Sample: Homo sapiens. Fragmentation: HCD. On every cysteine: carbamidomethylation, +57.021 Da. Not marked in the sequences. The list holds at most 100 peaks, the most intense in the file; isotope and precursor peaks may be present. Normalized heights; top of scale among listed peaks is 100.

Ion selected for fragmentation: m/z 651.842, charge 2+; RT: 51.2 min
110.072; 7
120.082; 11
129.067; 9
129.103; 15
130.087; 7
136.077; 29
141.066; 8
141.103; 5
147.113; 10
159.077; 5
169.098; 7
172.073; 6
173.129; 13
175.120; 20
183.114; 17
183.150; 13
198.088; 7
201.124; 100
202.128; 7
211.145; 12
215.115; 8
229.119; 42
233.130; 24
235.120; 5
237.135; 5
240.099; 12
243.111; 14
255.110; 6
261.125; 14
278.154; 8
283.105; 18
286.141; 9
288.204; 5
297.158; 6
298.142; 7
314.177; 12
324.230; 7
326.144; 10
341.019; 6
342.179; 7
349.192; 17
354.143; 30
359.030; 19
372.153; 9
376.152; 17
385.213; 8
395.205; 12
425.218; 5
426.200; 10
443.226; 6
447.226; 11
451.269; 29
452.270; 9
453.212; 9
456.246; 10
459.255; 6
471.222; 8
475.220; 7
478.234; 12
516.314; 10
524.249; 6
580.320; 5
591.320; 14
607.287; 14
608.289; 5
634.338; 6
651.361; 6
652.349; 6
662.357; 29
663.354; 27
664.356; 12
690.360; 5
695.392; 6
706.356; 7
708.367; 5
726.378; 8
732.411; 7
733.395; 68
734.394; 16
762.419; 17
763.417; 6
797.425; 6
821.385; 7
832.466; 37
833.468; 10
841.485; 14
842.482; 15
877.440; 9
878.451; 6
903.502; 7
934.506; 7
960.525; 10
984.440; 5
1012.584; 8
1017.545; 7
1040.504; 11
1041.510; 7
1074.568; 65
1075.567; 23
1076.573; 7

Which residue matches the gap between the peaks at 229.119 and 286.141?
The separation is 57.022, consistent with glycine (G) at residue mass 57.021.

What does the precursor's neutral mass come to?
The m/z less the proton mass (1.00728), all multiplied by 2, is 1301.669 Da.

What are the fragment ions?
129.103 y1-H2O+; 130.087 y1-NH3+; 147.113 y1+; 172.073 internal-GGG; 201.124 a2+; 202.128 a2+ isotope; 229.119 b2+; 243.111 internal-GGGA; 261.125 y2-NH3+; 278.154 y2+; 286.141 b3+; 349.192 y3+; 385.213 internal-AALQ(+0.98); 443.226 a6+; 453.212 b6-H2O+; 471.222 b6+; 478.234 y4+; 591.320 y5+; 662.357 y6+; 733.395 y7+; 734.394 y7+ isotope; 832.466 y8+; 833.468 y8+ isotope; 903.502 y9+; 960.525 y10+; 1017.545 y11+; 1074.568 y12+; 1075.567 y12+ isotope; 1076.573 y12+ 2nd isotope

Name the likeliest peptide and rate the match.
{"VEGGGAVAALQ(+0.98)AMK": "99%"}

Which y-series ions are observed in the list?
y1, y2, y3, y4, y5, y6, y7, y8, y9, y10, y11 and y12.

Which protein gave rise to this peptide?
Armadillo repeat-containing protein 6 (ARMC6, Q6NXE6), residues 409 to 422.

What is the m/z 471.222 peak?
For m/z 471.222, the assignment is b6+: the first 6 residues (VEGGGA), charge 1+.

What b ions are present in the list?
b2, b3 and b6.